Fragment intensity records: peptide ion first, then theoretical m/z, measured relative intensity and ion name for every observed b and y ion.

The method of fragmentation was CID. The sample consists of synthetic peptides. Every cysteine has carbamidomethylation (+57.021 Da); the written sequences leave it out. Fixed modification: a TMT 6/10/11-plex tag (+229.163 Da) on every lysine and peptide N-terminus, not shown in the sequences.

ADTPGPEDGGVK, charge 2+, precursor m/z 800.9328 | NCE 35
(301.207, 80) b1 / (376.276, 160) y1
(416.234, 820) b2 / (417.232, 60) y6(2+)
(475.344, 30) y2 / (517.282, 330) b3
(532.366, 50) y3 / (542.795, 60) y9(2+)
(589.387, 1000) y4 / (593.319, 20) y10(2+)
(614.335, 20) b4 / (671.356, 80) b5
(704.414, 130) y5 / (768.409, 50) b6
(833.457, 10) y6 / (897.452, 100) b7
(930.509, 110) y7 / (987.531, 280) y8
(1012.478, 780) b8 / (1069.500, 20) b9
(1084.584, 650) y9 / (1126.521, 40) b10
(1185.631, 440) y10 / (1225.590, 120) b11
(1300.658, 70) y11

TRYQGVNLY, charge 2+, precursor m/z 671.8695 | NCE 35
(295.165, 30) y2 / (331.218, 30) b1
(389.724, 30) b4(2+) / (409.208, 30) y3
(418.235, 20) b5(2+) / (467.769, 80) b6(2+)
(487.319, 50) b2 / (506.764, 10) y8(2+)
(508.277, 20) y4 / (524.790, 770) b7(2+)
(565.298, 20) y5 / (581.333, 1000) b8(2+)
(650.382, 230) b3 / (778.441, 40) b4
(835.462, 40) b5 / (856.420, 10) y7
(934.531, 90) b6 / (1012.521, 30) y8
(1048.574, 130) b7 / (1161.658, 30) b8

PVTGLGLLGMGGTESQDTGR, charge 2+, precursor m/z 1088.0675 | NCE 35
(333.188, 265) y3 / (426.291, 229) b2
(448.215, 48) y4 / (504.223, 24) y10(2+)
(527.339, 265) b3 / (576.274, 36) y5
(584.361, 349) b4 / (654.796, 48) y13(2+)
(663.306, 434) y6 / (697.445, 494) b5
(711.338, 24) y14(2+) / (739.849, 24) y15(2+)
(754.466, 566) b6 / (792.348, 60) y7
(796.391, 24) y16(2+) / (824.902, 72) y17(2+)
(867.550, 735) b7 / (875.425, 72) y18(2+)
(893.396, 72) y8 / (924.960, 12) y19(2+)
(950.417, 229) y9 / (980.634, 879) b8
(1007.439, 626) y10 / (1037.656, 723) b9
(1138.479, 205) y11 / (1168.696, 337) b10
(1195.501, 1000) y12 / (1225.718, 205) b11
(1282.739, 120) b12 / (1308.585, 542) y13
(1383.787, 96) b13 / (1421.669, 193) y14
(1478.690, 650) y15 / (1512.829, 277) b14
(1591.774, 133) y16 / (1599.861, 72) b15
(1648.796, 349) y17 / (1727.920, 72) b16
(1749.844, 361) y18 / (1842.947, 506) b17
(1848.912, 60) y19 / (1943.995, 24) b18

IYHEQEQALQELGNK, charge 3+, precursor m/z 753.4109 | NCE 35
(274.174, 10) y3(2+) / (330.716, 10) y4(2+)
(343.254, 40) b1 / (376.276, 210) y1
(386.713, 10) b4(2+) / (395.237, 10) y5(2+)
(450.742, 50) b5(2+) / (459.266, 20) y6(2+)
(490.319, 170) y2 / (506.318, 10) b2
(515.264, 50) b6(2+) / (547.340, 650) y3
(551.327, 10) y8(2+) / (579.293, 230) b7(2+)
(614.812, 490) b8(2+) / (643.377, 60) b3
(660.424, 280) y4 / (671.354, 430) b9(2+)
(679.878, 90) y10(2+) / (735.383, 570) b10(2+)
(772.419, 70) b4 / (789.467, 220) y5
(799.904, 1000) b11(2+) / (808.428, 20) y12(2+)
(856.446, 720) b12(2+) / (876.958, 10) y13(2+)
(884.957, 300) b13(2+) / (900.478, 80) b5
(917.525, 130) y6 / (941.978, 250) b14(2+)
(958.489, 40) y14(2+) / (1029.520, 40) b6
(1030.609, 90) y7 / (1101.646, 20) y8
(1157.579, 10) b7 / (1228.616, 30) b8
(1229.705, 20) y9 / (1341.700, 40) b9

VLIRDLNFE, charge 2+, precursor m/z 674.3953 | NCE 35
(295.129, 110) y2 / (329.239, 270) b1
(356.258, 130) b4(2+) / (409.172, 10) y3
(413.771, 1000) b5(2+) / (442.323, 240) b2
(453.738, 30) y7(2+) / (470.313, 120) b6(2+)
(510.280, 30) y8(2+) / (522.256, 50) y4
(527.335, 630) b7(2+) / (555.407, 260) b3
(600.869, 750) b8(2+) / (637.283, 30) y5
(711.508, 30) b4 / (793.384, 110) y6
(826.535, 110) b5 / (906.468, 150) y7
(939.619, 60) b6 / (1019.552, 630) y8
(1053.662, 140) b7 / (1200.730, 20) b8

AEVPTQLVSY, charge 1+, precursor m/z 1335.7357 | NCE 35
(430.250, 260) b2 / (529.318, 550) b3
(626.371, 50) b4 / (727.419, 80) b5
(807.425, 120) y7 / (855.477, 410) b6
(906.493, 40) y8 / (968.561, 750) b7
(1067.630, 1000) b8 / (1154.662, 420) b9

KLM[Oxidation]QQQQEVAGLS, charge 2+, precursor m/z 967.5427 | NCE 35
(587.428, 60) b1 / (616.365, 30) b6(2+)
(680.395, 100) b7(2+) / (700.512, 30) b2
(744.916, 490) b8(2+) / (794.450, 760) b9(2+)
(829.969, 780) b10(2+) / (831.421, 40) y8
(847.548, 20) b3 / (858.479, 600) b11(2+)
(915.021, 1000) b12(2+) / (975.606, 20) b4
(1103.665, 50) b5 / (1231.723, 40) b6
(1359.782, 30) b7 / (1488.824, 20) b8

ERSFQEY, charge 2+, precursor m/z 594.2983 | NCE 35
(182.081, 40) y1 / (311.124, 20) y2
(359.213, 70) b1 / (375.211, 50) b4(2+)
(439.182, 260) y3 / (503.761, 1000) b6(2+)
(515.314, 40) b2 / (586.251, 60) y4
(602.346, 20) b3 / (749.414, 40) b4
(829.384, 80) y6 / (877.473, 80) b5
(1006.516, 40) b6